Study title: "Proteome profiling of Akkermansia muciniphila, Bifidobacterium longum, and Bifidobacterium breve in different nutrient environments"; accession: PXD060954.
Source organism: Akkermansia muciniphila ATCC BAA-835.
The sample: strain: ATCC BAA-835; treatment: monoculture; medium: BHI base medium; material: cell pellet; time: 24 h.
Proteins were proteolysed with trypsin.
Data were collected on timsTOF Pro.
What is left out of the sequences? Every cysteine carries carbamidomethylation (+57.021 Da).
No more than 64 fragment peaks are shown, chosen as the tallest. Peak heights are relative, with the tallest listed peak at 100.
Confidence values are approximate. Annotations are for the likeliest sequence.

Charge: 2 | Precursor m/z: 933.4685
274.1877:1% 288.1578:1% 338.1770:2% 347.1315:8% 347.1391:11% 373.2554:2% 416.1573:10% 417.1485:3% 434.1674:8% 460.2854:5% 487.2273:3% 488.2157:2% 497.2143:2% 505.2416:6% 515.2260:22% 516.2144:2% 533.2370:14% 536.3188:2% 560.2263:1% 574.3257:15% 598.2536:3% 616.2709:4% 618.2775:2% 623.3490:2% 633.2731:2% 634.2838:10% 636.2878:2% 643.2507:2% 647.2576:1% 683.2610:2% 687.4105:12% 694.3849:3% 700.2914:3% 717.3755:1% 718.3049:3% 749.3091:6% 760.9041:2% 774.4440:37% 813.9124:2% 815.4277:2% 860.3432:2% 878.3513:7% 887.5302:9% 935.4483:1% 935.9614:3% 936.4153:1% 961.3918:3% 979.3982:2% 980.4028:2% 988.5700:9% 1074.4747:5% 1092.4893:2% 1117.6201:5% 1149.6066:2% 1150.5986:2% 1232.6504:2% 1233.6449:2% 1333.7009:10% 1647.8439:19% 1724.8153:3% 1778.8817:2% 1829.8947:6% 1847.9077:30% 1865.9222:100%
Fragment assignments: 274.1877: y2 | 373.2554: y3 | 460.2854: y4 | 574.3257: y5 | 687.4105: y6 | 774.4440: y7 | 887.5302: y8 | 988.5700: y9 | 1117.6201: y10 | 1232.6504: y11 | 1333.7009: y12 | 1647.8439: y15 | 1778.8817: y16 | 347.1391: b3 | 434.1674: b4 | 533.2370: b5 | 634.2838: b6 | 749.3091: b7 | 878.3513: b8 | 979.3982: b9 | 1092.4893: b10 | 815.4277: y15-H2O²⁺ | 416.1573: b4-H2O | 417.1485: b4-NH3 | 515.2260: b5-H2O | 516.2144: b5-NH3 | 616.2709: b6-H2O | 860.3432: b8-H2O | 961.3918: b9-H2O | 1074.4747: b10-H2O | 505.2416: a5 | 1865.9222: precursor | 980.4028: b9 M+1 | 1233.6449: y11 M+1
Rank 1: SMQSVTDETISLNSVVR 99%
Modifications: none
Theoretical neutral mass: 1864.9200 Da
Mass error: +1.3 ppm
Backbone bonds with an ion: 15 of 16
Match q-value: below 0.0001
Protein match: Outer membrane autotransporter barrel domain protein (Amuc_1537, B2ULH1)
Organism: Akkermansia muciniphila
Precursor neutral mass: 1864.922 Da
Residues the ladder does not order: V16-R17